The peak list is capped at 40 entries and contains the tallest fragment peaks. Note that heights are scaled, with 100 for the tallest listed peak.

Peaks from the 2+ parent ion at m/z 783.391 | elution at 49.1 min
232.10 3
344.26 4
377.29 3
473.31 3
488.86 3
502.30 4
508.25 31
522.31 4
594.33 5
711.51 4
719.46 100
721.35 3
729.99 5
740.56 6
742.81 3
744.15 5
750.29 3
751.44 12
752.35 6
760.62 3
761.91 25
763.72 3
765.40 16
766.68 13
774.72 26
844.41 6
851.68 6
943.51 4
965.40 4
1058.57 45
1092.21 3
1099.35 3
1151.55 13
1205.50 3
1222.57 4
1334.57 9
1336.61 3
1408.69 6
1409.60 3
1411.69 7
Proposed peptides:
* [+229.1629]-NASVNEVDFEGR, high
Modified residues: a TMT 6/10/11-plex tag on the N-terminus | Molecular formula: C63[13C]4H105N18[15N]O24 | Theoretical neutral mass: 1564.7684 Da | Bonds covered: 8 of 11 | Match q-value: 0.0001 | From protein: Receptor-interacting serine/threonine-protein kinase 4 (RIPK4, P57078) | Protein positions: 575-586 | Species: Homo sapiens | Stretches of unproven order: N5-E6, F9-E10, G11-R12
Interpreted peaks:
232.10 3 y2
344.26 4 b1
377.29 3 ?
473.31 3 ?
488.86 3 ?
502.30 4 b3
508.25 31 y4
522.31 4 ?
594.33 5 ?
711.51 4 ?
719.46 100 ?
721.35 3 ?
729.99 5 ?
740.56 6 ?
742.81 3 ?
744.15 5 ?
750.29 3 ?
751.44 12 ?
752.35 6 ?
760.62 3 ?
761.91 25 ?
763.72 3 ?
765.40 16 ?
766.68 13 ?
774.72 26 p-H2O++
844.41 6 b6
851.68 6 ?
943.51 4 b7
965.40 4 y8
1058.57 45 b8
1092.21 3 ?
1099.35 3 ?
1151.55 13 y10
1205.50 3 ?
1222.57 4 y11
1334.57 9 b10
1336.61 3 ?
1408.69 6 ?
1409.60 3 ?
1411.69 7 ?

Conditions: Species of origin: Homo sapiens. Sample details: fraction: 5. Peptides were produced with trypsin as the protease. Precursors were fragmented using CID; instrument: Orbitrap Fusion Lumos. Fragment m/z values are accurate only to about 0.5.